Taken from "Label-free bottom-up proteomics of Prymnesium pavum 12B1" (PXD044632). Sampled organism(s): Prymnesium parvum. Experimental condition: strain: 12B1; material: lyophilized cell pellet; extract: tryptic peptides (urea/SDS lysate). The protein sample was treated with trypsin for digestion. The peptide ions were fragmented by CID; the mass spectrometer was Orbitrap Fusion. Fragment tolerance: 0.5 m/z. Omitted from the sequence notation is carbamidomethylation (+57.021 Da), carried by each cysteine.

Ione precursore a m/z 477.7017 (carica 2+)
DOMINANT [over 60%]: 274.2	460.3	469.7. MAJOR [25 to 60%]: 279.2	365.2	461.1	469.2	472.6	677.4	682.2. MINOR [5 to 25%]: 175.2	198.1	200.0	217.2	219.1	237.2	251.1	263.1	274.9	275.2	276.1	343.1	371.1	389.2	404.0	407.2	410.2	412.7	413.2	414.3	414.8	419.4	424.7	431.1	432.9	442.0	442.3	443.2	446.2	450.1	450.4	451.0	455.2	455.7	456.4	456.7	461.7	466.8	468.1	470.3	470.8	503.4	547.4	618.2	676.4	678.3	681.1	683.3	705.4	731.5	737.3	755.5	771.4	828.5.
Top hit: M[+15.9949]MGTEDVR - high, 85% / MM[+15.9949]GTEDVR - very low, 10%
The doubt is over which residue is modified.
Modified residues: oxidation on M1
Elemental formula: C36H63N11O15S2
Mass error: -6.1 ppm
Intensity explained: 18%
Cleavages seen: 4 of 7
Source protein: 60S ribosomal protein L31 (AB1Y20_016832, A0AB34I946)
Position in protein: 52-59
Precursor neutral mass: 953.389 Da
Stretches of unproven order: M1-M2, G3-E5
Annotation (first sequence):
ion	m/z
y1	175.2
a2	251.1
y2	274.2
b2	279.2
y3	389.2
y6	676.4
b6	681.1